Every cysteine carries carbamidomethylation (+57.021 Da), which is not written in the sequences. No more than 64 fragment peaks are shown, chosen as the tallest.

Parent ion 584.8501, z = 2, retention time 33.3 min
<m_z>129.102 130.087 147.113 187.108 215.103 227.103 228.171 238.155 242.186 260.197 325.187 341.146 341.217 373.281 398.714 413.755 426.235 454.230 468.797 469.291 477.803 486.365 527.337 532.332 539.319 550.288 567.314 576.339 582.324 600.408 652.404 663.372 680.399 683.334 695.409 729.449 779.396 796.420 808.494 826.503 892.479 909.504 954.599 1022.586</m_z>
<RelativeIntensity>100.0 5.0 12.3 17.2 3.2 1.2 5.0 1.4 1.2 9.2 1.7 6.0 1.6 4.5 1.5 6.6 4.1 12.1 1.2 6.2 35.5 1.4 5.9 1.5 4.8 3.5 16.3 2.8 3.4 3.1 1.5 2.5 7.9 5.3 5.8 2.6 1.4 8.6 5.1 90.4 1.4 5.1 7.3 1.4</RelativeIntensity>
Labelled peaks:
- 147.113: y1
- 260.197: y2
- 373.281: y3
- 486.365: y4
- 600.408: y5
- 729.449: y6
- 826.503: y7
- 413.755: y7²⁺
- 954.599: y8
- 477.803: y8²⁺
- 527.337: y9²⁺
- 215.103: b2
- 683.334: b6
- 796.420: b7
- 398.714: b7²⁺
- 909.504: b8
- 1022.586: b9
- 129.102: y1-H2O
- 130.087: y1-NH3
- 242.186: y2-H2O
- 808.494: y7-H2O
- 468.797: y8-H2O²⁺
- 469.291: y8-NH3²⁺
- 325.187: b3-H2O
- 779.396: b7-NH3
- 892.479: b8-NH3
- 187.108: a2
- 576.339: parent-NH3²⁺
- 227.103: internal PE
- 228.171: internal VK
- 341.146: internal PEN
- 341.217: internal NIL
- 454.230: internal PENI
- 567.314: internal PENIL
- 680.399: internal PENILI
Sequences that fit:
#1 DVKPENILIK (99%)
PTMs: none
Calculated monoisotopic mass: 1167.6863 Da
Mass error: -0.6 ppm
Share of listed intensity explained: 93%
Bonds covered: 9 of 9
Stretches of unproven order: none

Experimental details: The sample: run type: standard. Precursor fragmentation: HCD. These are synthetic peptides, not a digest.